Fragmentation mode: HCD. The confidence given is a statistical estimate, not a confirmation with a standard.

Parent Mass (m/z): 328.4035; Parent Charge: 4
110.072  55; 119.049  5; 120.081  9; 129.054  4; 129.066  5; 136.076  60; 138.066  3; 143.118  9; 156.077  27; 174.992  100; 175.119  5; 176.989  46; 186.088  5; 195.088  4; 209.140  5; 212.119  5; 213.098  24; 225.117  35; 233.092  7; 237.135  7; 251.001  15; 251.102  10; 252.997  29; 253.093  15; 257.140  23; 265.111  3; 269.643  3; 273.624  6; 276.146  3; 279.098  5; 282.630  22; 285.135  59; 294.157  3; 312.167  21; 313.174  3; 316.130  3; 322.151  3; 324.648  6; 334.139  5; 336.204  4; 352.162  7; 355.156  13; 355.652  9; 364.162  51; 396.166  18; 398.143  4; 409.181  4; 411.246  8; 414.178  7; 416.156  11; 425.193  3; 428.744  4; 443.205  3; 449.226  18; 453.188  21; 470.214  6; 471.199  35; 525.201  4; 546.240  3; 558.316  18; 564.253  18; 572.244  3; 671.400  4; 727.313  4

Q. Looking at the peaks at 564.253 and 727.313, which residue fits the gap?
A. A gap of 163.060 fits tyrosine (Y), residue mass 163.063.

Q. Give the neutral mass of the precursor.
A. 1309.585 Da, from (m/z − 1.00728) × 4.

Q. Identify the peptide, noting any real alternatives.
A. HFEGIYDHVGH
Probability correct: 99%

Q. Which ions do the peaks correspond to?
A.
| m/z | ion |
|---|---|
| 136.076 | imm(Y) |
| 285.135 | b2 |
| 110.072 | imm(H) |
| 364.162 | y6^2+ |
| 225.117 | y4^2+ |
| 471.199 | b4 |
| 156.077 | y1 |
| 213.098 | y2 |
| 257.140 | a2 |
| 282.630 | y5^2+ |
| 312.167 | y3 |
| 453.188 | b4-H2O |
| 449.226 | y4 |
| 396.166 | b3-H2O |
| 564.253 | y5 |
| 253.093 | int(DH) |
| 355.156 | y6-H2O^2+ |
| 416.156 | int(YDH) |
| 251.102 | int(YD-CO) |
| 120.081 | imm(F) |
| 414.178 | b3 |
| 352.162 | int(DHV) |
| 237.135 | int(HV) |
| 273.624 | y5-H2O^2+ |
| 279.098 | int(YD) |
| 209.140 | int(HV-CO) |
| 334.139 | int(FEG) |
| 409.181 | int(DHVG) |
| 727.313 | y6 |
| 195.088 | y2-H2O |
| 294.157 | y3-H2O |
| 316.130 | int(FEG-H2O) |
| 138.066 | y1-H2O |
| 443.205 | a4 |
| 546.240 | y5-H2O |

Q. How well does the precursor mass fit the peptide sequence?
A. The calculated m/z equals 328.4033; accordingly, the error equals +0.7 ppm.

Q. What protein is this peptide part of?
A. Solute carrier family 22 member 16 (SLC22A16, Q86VW1), residues 5 to 15.

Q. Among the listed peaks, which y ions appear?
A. y1, y2, y3, y4, y5 and y6.

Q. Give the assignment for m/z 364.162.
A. The signal at m/z 364.162 corresponds to y6^2+, namely the last 6 residues (YDHVGH), charge 2+.